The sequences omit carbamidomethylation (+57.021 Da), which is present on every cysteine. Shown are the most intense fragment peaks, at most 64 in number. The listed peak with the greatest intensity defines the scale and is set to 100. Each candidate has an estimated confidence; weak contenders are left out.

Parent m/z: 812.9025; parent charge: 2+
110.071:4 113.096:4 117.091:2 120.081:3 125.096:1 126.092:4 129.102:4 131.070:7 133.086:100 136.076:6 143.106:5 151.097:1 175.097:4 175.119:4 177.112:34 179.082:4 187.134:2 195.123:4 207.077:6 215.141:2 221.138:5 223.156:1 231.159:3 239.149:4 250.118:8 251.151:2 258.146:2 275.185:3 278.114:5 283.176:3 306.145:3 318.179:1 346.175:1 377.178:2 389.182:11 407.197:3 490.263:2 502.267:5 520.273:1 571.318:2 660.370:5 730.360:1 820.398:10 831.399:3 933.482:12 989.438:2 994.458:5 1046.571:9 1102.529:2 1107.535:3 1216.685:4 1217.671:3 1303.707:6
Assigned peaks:
imm Y: 136.076
y1: 175.119
a2: 250.118
b2: 278.114
y3: 377.178
y4: 490.263
y6: 660.370
y7: 820.398
y8: 933.482
y9: 1046.571
Sequences that fit:
  NYSK[Malonyl]LLCGLLSDR (near certain)
Mods: malonylation on K4
Chemical formula: C69H113N19O24S
Calculated monoisotopic mass: 1623.7927 Da
Precursor error: -1.4 ppm
Matched intensity: 19%
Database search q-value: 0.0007
From protein: Macrophage migration inhibitory factor (Mif, P34884)
Protein positions: 75-87
Taxon: Mus musculus

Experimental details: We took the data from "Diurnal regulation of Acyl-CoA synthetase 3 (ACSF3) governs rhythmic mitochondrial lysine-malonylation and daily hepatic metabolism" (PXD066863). Organism of origin: Mus musculus. The study asks how the mitochondrial enzyme ACSF3 drives daily rhythms of protein lysine malonylation and hepatic metabolism. Livers from control shRNA and Acsf3 knockdown mice were collected around the clock, spiked with a common heavy SILAC liver reference, and malonylated peptides were enriched and quantified. Liver extracts in 8 M urea with inhibitors, mixed with heavy SILAC reference, reduced, alkylated, LysC/trypsin digested, HLB desalted; anti-malonyl-lysine immunoaffinity enrichment; nanoLC C18 90-min gradient on Orbitrap Exploris 480. Conditions of this sample: material: liver; genotype: Acsf3 knockdown (sh-Acsf3); time: 21 hour; extract: anti-malonyl-lysine antibody enrichment; spike-in: heavy SILAC liver reference mix. Digestion protease: trypsin. Spectra were acquired by HCD fragmentation; the instrument was Orbitrap Exploris 480.